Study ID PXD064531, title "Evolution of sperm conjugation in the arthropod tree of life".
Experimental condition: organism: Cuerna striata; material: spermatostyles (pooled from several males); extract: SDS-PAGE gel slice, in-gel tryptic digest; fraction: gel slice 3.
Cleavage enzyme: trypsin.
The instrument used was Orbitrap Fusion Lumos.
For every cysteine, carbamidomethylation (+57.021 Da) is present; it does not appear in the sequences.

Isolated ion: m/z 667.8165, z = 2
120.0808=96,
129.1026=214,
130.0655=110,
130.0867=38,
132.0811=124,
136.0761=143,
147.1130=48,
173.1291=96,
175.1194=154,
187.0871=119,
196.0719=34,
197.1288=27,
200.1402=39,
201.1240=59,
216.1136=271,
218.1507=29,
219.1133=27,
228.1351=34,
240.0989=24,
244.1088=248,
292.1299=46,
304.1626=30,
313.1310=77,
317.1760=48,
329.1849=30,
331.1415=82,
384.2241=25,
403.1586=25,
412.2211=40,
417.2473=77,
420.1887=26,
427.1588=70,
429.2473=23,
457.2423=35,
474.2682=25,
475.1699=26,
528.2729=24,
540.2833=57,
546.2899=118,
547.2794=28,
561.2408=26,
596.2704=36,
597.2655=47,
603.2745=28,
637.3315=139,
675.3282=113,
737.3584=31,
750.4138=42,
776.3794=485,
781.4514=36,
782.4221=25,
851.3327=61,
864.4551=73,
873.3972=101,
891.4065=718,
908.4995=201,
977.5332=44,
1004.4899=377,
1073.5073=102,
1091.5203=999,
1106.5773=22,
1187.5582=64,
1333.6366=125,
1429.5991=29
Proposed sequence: GWSLDTEELER (secure)
Share of listed intensity explained: 61%; Backbone bonds with an ion: 9 of 10
Ions assigned: SL-CO internal at 173.1291 | y1 at 175.1194 | SL internal at 201.1240 | a2 at 216.1136 | b2 at 244.1088 | y2 at 304.1626 | b3-H2O at 313.1310 | b3 at 331.1415 | y3 at 417.2473 | DTEE internal at 475.1699 | y4 at 546.2899 | y5 at 675.3282 | y6 at 776.3794 | y7-H2O at 873.3972 | y7 at 891.4065 | y8 at 1004.4899 | y9-H2O at 1073.5073 | y9 at 1091.5203
Likely also present: IKPSNLQIELNIYQQAK/3 at m/z 667.38, with y1 at 147.1130 | y2 at 218.1507 | y4 at 474.2682 | y5 at 637.3315 | y6 at 750.4138 | y7 at 864.4551